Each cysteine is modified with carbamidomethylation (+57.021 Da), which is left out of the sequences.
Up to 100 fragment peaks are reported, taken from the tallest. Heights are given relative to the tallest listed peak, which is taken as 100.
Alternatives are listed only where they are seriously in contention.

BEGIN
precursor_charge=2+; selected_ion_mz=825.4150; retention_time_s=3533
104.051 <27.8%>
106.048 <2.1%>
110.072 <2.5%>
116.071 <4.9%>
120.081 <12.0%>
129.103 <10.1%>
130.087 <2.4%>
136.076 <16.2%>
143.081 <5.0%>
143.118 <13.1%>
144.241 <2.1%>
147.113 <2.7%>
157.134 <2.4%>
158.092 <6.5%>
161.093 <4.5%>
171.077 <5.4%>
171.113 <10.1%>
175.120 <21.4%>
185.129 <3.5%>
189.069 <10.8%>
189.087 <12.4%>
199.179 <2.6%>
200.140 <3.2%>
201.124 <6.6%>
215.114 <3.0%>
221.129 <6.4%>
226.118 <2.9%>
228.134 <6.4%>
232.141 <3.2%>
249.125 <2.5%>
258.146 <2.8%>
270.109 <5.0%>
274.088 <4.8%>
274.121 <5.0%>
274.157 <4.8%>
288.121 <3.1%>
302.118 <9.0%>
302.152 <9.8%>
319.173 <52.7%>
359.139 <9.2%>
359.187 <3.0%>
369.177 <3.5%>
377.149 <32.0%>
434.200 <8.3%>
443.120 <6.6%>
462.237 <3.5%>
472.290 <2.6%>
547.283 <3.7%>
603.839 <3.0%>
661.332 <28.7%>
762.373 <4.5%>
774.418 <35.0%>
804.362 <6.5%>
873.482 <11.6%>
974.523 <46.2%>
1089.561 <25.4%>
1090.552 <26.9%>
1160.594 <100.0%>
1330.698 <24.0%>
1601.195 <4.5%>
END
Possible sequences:
* STMGIADTVINIDSGR, probability 99%
Modifications: none
Formula: C67H116N20O26S
Calculated monoisotopic mass: 1648.8090 Da
Precursor mass error: +3.9 ppm
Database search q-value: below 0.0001
Precursor neutral mass: 1648.815 Da
Order not shown by the fragments: S1-T2
Peak annotations: y1 (175.120) | y2 (232.141) | y3 (319.173) | y4 (434.200) | y5 (547.283) | y6 (661.332) | y7 (774.418) | y8 (873.482) | y9 (974.523) | y10 (1089.561) | y11 (1160.594) | y13 (1330.698) | b2 (189.087) | b4 (377.149) | y1-NH3 (158.092) | y2-NH3 (215.114) | b2-H2O (171.077) | b3-H2O (302.118) | b4-H2O (359.139) | a2 (161.093) | internal GI-CO (143.118) | internal IA-CO (157.134) | internal GI (171.113) | internal IA (185.129) | internal MG (189.069) | internal IN-CO (200.140) | internal TV (201.124) | internal IN (228.134) | internal ADT-H2O (270.109) | internal ADT (288.121) | internal MGI (302.152) | imm M (104.051)

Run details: Proteolytic enzyme: trypsin. MS instrument: Q Exactive.